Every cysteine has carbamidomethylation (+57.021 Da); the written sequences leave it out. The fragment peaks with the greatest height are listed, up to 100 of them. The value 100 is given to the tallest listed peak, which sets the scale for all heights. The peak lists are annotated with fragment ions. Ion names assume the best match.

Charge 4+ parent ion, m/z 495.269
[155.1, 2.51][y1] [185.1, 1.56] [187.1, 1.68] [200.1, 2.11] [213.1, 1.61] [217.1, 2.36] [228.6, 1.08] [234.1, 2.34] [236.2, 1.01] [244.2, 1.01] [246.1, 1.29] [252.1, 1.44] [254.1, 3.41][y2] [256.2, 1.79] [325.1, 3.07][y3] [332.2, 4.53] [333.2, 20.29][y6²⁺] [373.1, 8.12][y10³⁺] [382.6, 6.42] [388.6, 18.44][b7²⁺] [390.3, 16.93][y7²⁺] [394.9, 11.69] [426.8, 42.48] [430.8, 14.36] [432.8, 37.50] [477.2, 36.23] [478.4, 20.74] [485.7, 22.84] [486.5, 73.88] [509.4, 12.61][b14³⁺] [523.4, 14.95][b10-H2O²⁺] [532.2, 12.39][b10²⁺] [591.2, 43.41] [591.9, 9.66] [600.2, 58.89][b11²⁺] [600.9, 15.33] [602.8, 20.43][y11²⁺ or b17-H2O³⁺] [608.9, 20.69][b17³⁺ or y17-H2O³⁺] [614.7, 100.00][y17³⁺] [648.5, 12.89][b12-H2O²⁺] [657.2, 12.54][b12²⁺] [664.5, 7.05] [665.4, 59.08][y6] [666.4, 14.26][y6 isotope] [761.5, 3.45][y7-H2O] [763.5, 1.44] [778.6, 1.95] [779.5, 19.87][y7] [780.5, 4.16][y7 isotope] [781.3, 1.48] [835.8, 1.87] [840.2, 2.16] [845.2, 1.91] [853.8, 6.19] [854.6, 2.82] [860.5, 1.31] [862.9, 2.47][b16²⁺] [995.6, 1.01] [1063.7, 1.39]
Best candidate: K(+8.01)GNR(+10.01)PGFSNSK(+8.01)NPDQAVK(+8.01) [near certain]
Formula: C58[13C]24H134N18[15N]10O27
Protein: D-aminoacyl-tRNA deacylase (dtd, A6QHH5)
Position in protein: 86-103
Organism: Staphylococcus aureus
Order not shown by the fragments: G2-F7, N9-S10, P13-D14

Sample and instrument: Source species: Staphylococcus aureus subsp. aureus str. Newman. The protease here was trypsin. Fragment masses are of low resolution, good to about 0.5 m/z.